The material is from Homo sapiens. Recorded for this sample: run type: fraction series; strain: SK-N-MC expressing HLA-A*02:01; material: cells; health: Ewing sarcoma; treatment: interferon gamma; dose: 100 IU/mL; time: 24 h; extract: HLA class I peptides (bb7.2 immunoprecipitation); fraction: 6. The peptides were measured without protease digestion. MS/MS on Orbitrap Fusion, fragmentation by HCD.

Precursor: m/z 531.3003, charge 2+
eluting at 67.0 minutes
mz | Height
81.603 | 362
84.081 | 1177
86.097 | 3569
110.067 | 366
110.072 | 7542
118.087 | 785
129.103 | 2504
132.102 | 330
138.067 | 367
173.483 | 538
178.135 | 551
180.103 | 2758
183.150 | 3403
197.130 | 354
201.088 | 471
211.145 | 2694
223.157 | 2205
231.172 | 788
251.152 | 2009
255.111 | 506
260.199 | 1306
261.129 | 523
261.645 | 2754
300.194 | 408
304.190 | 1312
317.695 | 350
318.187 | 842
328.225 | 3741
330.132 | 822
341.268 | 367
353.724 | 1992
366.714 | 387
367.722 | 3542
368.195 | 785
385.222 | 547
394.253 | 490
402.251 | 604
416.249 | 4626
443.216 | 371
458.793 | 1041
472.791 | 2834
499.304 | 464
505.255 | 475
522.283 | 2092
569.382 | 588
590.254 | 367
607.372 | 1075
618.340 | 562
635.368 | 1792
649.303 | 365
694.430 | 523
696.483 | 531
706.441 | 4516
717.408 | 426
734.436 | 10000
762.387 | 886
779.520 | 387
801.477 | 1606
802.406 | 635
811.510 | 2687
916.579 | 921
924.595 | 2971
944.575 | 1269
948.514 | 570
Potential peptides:
1) IM(ox)AEELVKL (0.90)
Molecular formula: C47H84N10O15S | Calculated monoisotopic mass: 1060.5838 Da | Error: +2.1 ppm | Matched intensity: 11% | Bond coverage: 5 of 8 | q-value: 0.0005
Peak identities: immonium K-NH3 (84.081); immonium L/I (86.097); y1 (132.102); b2-CH4SO (197.130); y2 (260.199); b2 (261.129); precursor-CH4SO 2+ (499.304); b5 (590.254); y7 (801.477); b7 (802.406); y8 (948.514)
Likely also present: HLDRLVPLV, charge 2, m/z 531.33; its peaks: y1 (118.087); y2 (231.172); b2 (251.152); y3 (328.225); b4 (522.283); b5 (635.368); y6 (696.483); b6 (734.436); y7 (811.510); y8 (924.595); b8 (944.575)